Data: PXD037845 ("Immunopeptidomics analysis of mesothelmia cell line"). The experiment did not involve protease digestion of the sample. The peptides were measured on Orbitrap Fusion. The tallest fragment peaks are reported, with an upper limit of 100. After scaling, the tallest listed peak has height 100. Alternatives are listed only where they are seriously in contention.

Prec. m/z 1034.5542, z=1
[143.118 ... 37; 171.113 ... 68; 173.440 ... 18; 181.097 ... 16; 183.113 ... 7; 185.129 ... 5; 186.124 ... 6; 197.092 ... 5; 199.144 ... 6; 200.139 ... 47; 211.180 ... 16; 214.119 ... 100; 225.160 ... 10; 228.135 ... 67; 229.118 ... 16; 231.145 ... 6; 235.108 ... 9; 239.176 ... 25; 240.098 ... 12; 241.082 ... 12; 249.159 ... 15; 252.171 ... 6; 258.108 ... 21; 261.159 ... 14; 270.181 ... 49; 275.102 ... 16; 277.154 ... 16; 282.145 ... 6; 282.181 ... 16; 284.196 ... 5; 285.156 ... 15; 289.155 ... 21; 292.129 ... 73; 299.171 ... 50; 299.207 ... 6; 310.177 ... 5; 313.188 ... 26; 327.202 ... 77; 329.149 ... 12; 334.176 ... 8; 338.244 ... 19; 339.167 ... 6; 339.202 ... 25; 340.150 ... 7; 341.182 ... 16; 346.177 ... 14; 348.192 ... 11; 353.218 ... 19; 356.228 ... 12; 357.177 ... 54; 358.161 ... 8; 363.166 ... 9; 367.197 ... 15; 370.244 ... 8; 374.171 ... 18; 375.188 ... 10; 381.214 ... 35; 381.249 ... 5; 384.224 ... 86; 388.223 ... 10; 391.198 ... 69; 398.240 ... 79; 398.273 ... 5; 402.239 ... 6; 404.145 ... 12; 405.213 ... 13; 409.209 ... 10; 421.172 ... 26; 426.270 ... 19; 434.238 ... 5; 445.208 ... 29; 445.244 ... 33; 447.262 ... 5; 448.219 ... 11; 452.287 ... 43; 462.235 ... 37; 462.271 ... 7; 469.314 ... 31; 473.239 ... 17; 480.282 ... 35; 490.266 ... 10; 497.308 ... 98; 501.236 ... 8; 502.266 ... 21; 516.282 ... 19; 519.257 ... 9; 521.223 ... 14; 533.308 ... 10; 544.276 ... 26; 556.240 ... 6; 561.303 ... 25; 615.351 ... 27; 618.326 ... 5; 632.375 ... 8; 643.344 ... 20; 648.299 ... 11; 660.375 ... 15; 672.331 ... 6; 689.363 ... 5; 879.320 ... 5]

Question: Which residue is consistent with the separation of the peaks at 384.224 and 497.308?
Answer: The residue matching the gap of 113.084 is leucine or isoleucine (L/I), residue mass 113.084.

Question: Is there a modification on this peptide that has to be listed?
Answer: No, nothing to report.

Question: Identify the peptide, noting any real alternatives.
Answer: {"AVVNLYQEV": 0.95}

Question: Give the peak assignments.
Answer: 143.12: a2, 171.11: b2, 229.12: y2-H2O, 270.18: b3, 313.19: internal VVN, 327.20: internal VNL, 356.23: a4, 357.18: y3-H2O, 367.20: b4-NH3, 375.19: y3, 384.22: b4, 391.20: internal NLY, 405.21: internal LYQ, 421.17: internal YQE, 426.27: internal VVNL, 469.31: a5, 480.28: b5-NH3, 490.27: internal VNLY, 497.31: b5, 519.26: internal NLYQ, 521.22: y4-NH3, 632.38: a6, 643.34: b6-NH3, 660.38: b6

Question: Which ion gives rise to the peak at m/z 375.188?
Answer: The m/z 375.188 peak is y3, meaning the last 3 residues (QEV), charge 1+.

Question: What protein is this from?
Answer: Very long chain fatty acid elongase 1 (ELOVL1, Q9BW60), residues 3 to 11.